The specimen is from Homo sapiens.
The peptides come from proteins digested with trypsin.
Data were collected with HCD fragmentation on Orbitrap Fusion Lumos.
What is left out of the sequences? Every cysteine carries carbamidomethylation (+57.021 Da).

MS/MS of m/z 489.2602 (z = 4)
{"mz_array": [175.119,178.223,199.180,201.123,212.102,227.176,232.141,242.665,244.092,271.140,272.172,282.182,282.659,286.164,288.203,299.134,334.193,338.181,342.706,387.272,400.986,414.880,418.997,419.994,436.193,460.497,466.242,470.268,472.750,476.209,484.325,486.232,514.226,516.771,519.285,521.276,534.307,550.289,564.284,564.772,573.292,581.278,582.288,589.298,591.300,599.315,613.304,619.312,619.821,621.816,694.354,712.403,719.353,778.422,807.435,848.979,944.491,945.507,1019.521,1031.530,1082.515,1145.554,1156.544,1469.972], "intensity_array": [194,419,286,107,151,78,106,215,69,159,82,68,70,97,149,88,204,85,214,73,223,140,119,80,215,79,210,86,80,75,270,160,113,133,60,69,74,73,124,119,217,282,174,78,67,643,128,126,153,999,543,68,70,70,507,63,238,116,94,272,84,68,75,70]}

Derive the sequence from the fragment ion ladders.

The neutral mass calculated from the precursor m/z 489.2602 and charge 4+ is 1953.012 Da.

y ladder, starting at 19.018 for water plus a proton, read from the C-terminus:
y1 175.119: +156.101 = R
y2 338.181: +163.062 = Y
y3 466.242: +128.061 = Q
y4 581.278: +115.036 = D
y5 694.354: +113.076 = L/I
y6 807.435: +113.081 = L/I
y7 944.491: +137.056 = H
y8 1031.530: +87.039 = S
y9 1145.554: +114.024 = N
From the last y ion up to MH+: 808.46 = residues left unassigned

We read the b series from the N-terminus, starting from a proton (1.007):
b ion 470.268: +469.261 = residues left unassigned
b ion 599.315: +129.047 = E
b ion 712.403: +113.088 = L/I

Joining the ladders at b 712.403 and y 1145.554: 97.07 = P

These singly charged ions give only part of the sequence: [gap 469.261]ELPNSHLLDQYR. L = Leu or Ile.

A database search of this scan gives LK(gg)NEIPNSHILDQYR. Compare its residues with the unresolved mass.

The gap of 469.261 is LK(gg)N, calculated 469.265.
Total: 1953.007 Da calculated, 1953.012 Da from the precursor.

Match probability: 99%
Ions assigned: 621.82 (y10²⁺) | 599.32 (b4) | 694.35 (y5) | 807.44 (y6) | 199.18 (int(IL-CO)) | 581.28 (y4) | 1031.53 (y8) | 944.49 (y7) | 573.29 (y9²⁺) | 436.19 (int(PNSH)) | 466.24 (y3) | 175.12 (y1) | 582.29 (b4-NH3) | 486.23 (int(K(gg)NE)) | 212.10 (int(PN)) | 414.88 (y10³⁺) | 613.30 (y10-NH3²⁺) | 564.28 (y9-H2O²⁺) | 564.77 (y9-NH3²⁺) | 299.13 (int(PNS)) | 470.27 (b3) | 338.18 (y2) | 472.75 (y7²⁺) | 227.18 (int(IL)) | 244.09 (int(NE)) | 1145.55 (y9) | 712.40 (b5)